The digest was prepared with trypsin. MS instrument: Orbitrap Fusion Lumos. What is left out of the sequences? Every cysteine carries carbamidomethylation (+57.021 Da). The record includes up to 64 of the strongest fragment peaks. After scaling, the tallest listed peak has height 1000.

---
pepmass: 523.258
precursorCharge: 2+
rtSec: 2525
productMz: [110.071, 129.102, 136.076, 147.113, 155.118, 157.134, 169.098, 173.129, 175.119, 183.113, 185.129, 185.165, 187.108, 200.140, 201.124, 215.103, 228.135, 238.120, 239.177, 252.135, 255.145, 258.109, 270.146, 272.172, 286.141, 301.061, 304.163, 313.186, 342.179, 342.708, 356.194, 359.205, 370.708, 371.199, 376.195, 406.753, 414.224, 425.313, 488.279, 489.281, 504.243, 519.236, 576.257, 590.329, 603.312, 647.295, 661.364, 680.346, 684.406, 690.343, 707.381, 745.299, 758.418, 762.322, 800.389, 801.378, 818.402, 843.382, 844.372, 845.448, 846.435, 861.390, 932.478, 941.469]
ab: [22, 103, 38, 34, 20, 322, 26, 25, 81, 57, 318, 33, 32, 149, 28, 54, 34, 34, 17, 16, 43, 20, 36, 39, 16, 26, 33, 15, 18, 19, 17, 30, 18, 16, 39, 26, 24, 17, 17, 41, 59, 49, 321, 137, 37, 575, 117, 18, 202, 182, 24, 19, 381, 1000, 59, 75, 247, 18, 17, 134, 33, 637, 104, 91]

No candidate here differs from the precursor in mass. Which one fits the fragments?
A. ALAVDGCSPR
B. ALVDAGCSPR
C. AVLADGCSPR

The answer is B. The b and y ion matches total 7 for A, 9 for B and 6 for C.

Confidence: 99%
Fragment matches: y1 (175.119), y2 (272.172), y3 (359.205), y4 (519.236), y5 (576.257), y6 (647.295), y7 (762.322), y8 (861.390), b2 (185.129), y2-NH3 (255.145), y3-NH3 (342.179), y7-NH3 (745.299), y8-H2O (843.382), a2 (157.134), int. VD-CO (187.108), int. VD (215.103), int. VDA (286.141)